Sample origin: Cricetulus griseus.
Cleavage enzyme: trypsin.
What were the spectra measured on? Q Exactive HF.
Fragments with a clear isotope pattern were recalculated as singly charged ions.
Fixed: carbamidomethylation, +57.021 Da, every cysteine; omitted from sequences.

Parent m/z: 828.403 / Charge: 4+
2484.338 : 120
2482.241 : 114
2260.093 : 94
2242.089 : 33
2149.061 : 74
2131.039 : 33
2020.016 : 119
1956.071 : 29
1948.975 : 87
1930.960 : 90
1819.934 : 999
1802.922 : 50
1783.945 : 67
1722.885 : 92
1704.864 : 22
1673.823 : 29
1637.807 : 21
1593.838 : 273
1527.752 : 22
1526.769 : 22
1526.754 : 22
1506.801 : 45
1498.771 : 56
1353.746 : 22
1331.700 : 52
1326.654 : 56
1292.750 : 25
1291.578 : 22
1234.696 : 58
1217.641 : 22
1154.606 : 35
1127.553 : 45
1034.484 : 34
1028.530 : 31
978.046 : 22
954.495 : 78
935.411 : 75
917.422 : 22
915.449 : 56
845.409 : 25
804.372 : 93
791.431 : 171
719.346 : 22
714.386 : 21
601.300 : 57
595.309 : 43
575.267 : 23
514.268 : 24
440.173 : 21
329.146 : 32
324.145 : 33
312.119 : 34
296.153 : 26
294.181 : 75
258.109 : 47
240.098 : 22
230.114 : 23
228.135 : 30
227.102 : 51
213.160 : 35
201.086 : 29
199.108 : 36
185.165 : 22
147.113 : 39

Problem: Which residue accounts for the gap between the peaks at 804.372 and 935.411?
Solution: The spacing comes out at 131.039. That corresponds to methionine (M), residue mass 131.040.

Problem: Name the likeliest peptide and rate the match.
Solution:
#1 SEKETTQMVQEAEPESGSQPRPAVLSGYFK (confidence 0.99)

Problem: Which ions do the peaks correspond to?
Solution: 1819.934 y17, 1593.838 y15, 2020.016 y19, 2260.093 y21-17, 804.372 b7, 1722.885 y16, 1930.960 y18-18, 1948.975 y18, 935.411 b8, 294.181 y2, 2149.061 y20, 1234.696 y11, 601.300 y5, 227.102 int EP, 1802.922 y17-17, 258.109 int QE, 1506.801 y14, 147.113 y1, 199.108 int EP-28, 213.160 int VL, 1034.484 b9, 2131.039 y20-18, 329.146 int QEA, 228.135 int VQ, 201.086 int EA, 514.268 y4, 575.267 b5, 230.114 int TQ, 1704.864 y16-18, 1291.578 b11, 185.165 int VL-28, 240.098 int QE-18, 714.386 y6

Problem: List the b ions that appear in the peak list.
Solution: b5, b7, b8, b9 and b11.

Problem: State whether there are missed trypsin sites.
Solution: Uncut after K3; total 1.